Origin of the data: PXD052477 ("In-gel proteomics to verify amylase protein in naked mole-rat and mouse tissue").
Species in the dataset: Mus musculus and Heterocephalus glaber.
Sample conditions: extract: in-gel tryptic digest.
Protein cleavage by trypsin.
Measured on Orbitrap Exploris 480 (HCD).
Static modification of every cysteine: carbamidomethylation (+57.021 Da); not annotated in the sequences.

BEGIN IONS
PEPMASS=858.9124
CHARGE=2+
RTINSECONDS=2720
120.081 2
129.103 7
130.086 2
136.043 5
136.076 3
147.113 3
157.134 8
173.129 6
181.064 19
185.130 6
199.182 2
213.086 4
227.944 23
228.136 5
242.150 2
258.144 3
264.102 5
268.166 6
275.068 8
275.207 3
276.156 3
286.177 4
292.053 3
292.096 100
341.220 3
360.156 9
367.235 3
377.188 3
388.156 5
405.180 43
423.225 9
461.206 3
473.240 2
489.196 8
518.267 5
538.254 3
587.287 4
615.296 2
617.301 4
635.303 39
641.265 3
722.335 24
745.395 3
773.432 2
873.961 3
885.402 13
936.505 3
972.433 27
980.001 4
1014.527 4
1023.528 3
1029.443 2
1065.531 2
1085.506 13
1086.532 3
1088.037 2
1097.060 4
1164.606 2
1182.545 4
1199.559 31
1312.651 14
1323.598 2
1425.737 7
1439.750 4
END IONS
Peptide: M(diox)QLINLSYSPDFEK 85%
Formula: C76H117N17O26S
Monoisotopic mass: 1715.8076 Da
Bonds covered: 12 of 13
Stretches of unproven order: M1-Q2
Peaks accounted for: b2 at 292.096, b3 at 405.180, y5 at 635.303, y10 at 1199.559, y8 at 972.433, y6 at 722.335, y11 at 1312.651, y7 at 885.402, y9 at 1085.506, y3 at 423.225, PDF internal at 360.156, PDFE internal at 489.196, b2-NH3 at 275.068, y12 at 1425.737, y1-H2O at 129.103, a2 at 264.102, b4 at 518.267, a1 at 136.043, b3-NH3 at 388.156, IN internal at 228.136, y10-NH3 at 1182.545, PD internal at 213.086, y5-H2O at 617.301, b6 at 745.395, y2-H2O at 258.144, a3 at 377.188, y4 at 538.254, imm. Y at 136.076, y1 at 147.113, y2 at 276.156, LIN internal at 341.220, imm. F at 120.081, QL internal at 242.150, y1-NH3 at 130.086